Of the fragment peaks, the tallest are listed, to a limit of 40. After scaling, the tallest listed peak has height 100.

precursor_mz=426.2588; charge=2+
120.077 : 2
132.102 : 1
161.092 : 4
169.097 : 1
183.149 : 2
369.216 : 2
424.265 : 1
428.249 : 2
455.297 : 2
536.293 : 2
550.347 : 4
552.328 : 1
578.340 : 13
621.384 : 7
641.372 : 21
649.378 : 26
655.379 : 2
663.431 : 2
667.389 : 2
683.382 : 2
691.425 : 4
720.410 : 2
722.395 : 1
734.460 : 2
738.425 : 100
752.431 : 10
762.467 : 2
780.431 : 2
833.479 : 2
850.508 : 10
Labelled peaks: 161.09 y2, 183.15 a2, 424.27 b4, 428.25 y5, 550.35 a6, 578.34 b6, 641.37 y7, 663.43 a7, 691.43 b7, 738.43 y8, 762.47 b8
Best candidate: LPGRPGLAA
Probability correct: 0.99
Modified residues: none; Theoretical neutral mass: 850.5025 Da; Precursor error: +0.7 ppm; Intensity explained: 67%; Cleavages seen: 6 of 8; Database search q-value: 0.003; From protein: CDP-diacylglycerol--glycerol-3-phosphate 3-phosphatidyltransferase, mitochondrial (PGS1, Q32NB8); Protein's organism: Homo sapiens; Observed mass: 850.503 Da

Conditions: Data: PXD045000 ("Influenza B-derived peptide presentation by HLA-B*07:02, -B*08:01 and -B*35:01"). The sample comes from Homo sapiens. Digestion: none; peptides measured without protease treatment. Which instrument? Q Exactive.